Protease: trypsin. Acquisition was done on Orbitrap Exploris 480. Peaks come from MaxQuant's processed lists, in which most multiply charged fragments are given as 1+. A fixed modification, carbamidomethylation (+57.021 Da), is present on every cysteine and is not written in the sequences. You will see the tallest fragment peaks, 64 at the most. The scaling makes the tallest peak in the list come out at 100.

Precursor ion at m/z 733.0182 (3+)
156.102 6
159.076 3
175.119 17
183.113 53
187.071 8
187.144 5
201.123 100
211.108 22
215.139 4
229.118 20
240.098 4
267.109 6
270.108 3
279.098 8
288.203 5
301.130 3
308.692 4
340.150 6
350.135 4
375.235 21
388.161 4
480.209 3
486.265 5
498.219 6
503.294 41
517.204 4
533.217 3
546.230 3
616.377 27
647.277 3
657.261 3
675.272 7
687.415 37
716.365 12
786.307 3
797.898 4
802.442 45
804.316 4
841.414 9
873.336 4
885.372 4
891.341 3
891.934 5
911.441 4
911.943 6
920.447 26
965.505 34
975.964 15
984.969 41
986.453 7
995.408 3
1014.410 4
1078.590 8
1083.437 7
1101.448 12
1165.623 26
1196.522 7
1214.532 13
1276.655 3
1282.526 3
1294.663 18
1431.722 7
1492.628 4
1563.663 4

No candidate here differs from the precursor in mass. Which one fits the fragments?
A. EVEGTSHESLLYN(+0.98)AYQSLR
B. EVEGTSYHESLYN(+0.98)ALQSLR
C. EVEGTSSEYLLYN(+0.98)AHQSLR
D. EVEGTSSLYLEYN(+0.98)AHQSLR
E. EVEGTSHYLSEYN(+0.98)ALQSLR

B - EVEGTSYHESLYN(+0.98)ALQSLR.

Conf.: firm
Labelled peaks:
internal-GT: 159.08
y1: 175.12
internal-EG: 187.07
a2: 201.12
b2-H2O: 211.11
b2: 229.12
internal-HE: 267.11
internal-YN(+0.98): 279.10
y2: 288.20
internal-YH: 301.13
y5^2: 308.69
b3-H2O: 340.15
internal-YN(+0.98)A: 350.14
y3: 375.24
internal-SYH: 388.16
y4-NH3: 486.27
b5-H2O: 498.22
y4: 503.29
internal-SYHE: 517.20
y5: 616.38
y6: 687.42
y12^2: 716.37
y13^2: 797.90
y7: 802.44
y14^2: 841.41
b8-H2O: 885.37
y15^2: 891.93
y16-H2O^2: 911.44
y16-H2O^2+i: 911.94
y16^2: 920.45
y8: 965.51
y17-H2O^2: 975.96
y17^2: 984.97
b9-H2O: 1014.41
y9: 1078.59
b10-H2O: 1101.45
y10: 1165.62
b11-H2O: 1214.53
y11-H2O: 1276.66
y11: 1294.66
y12: 1431.72
b13-H2O: 1492.63
b14-H2O: 1563.66